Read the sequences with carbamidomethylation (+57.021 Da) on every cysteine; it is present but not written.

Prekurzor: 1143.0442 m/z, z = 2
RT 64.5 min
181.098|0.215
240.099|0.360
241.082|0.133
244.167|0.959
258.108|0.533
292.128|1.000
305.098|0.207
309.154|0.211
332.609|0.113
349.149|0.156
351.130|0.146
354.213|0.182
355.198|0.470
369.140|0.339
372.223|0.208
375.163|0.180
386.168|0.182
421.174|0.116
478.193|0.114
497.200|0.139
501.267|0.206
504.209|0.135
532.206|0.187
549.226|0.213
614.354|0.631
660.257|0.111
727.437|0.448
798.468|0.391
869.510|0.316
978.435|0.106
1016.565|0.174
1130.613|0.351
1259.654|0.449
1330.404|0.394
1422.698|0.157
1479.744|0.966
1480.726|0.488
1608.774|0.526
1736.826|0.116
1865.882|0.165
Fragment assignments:
ion	m/z
y2	244.167
y3	372.223
y4	501.267
y5	614.354
y6	727.437
y7	798.468
y8	869.510
y9	1016.565
y10	1130.613
y11	1259.654
y13	1479.744
y14	1608.774
y15	1736.826
y16	1865.882
b3	292.128
b5	549.226
y3-18	354.213
y3-17	355.198
b5-17	532.206
b6-17	660.257
internal-QE-18	240.099
internal-QE	258.108
internal-GYQ	349.149
internal-QEQ	386.168
internal-GYQE	478.193
Match: AGYQEQEGYENFAALLEQPK
Match confidence: 99%
Lower-ranked matches: none close
Mods: none | Bonds covered: 15 of 19 | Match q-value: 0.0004 | Protein match: Protein transport protein SEC23 (SMACR_04008, A0A8S8ZPE0) | Organism: Sordaria macrospora | Residues the ladder does not order: A1-Y3, G8-Y9, P19-K20

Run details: Taxon: Sordaria macrospora. Recorded for this sample: genotype: wild type; medium: SWG medium. Protease: trypsin. Measured on Q Exactive HF (HCD).